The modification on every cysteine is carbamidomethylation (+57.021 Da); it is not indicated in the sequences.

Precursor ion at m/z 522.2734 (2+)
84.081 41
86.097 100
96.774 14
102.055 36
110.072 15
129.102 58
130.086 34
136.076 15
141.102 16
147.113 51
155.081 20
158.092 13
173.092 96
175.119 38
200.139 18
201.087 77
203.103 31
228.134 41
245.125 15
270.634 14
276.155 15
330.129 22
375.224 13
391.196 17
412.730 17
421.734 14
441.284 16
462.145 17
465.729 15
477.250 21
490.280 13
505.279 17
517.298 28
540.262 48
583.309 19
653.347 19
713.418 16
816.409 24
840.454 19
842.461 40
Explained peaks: {"86.097": "immonium L/I", "110.072": "immonium H", "136.076": "immonium Y", "158.092": "y(1)-NH3+", "175.119": "y(1)+", "200.139": "a(2)+", "228.134": "b(2)+", "270.634": "y(4)++", "391.196": "b(3)+", "465.729": "y(7)++", "540.262": "y(4)+", "653.347": "y(5)+", "816.409": "y(6)+"}
Best candidate: INYIHNNR
Confidence: firm
Modified residues: none | Formula: C45H70N16O13 | Precursor error: +1.4 ppm | Explained intensity: 33% | Cleavages seen: 5 of 7 | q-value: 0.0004 | Measured neutral mass: 1042.532 Da

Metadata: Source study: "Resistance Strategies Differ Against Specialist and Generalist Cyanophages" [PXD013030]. Cleaved with trypsin. The instrument in this experiment was Q Exactive; ions were fragmented by HCD.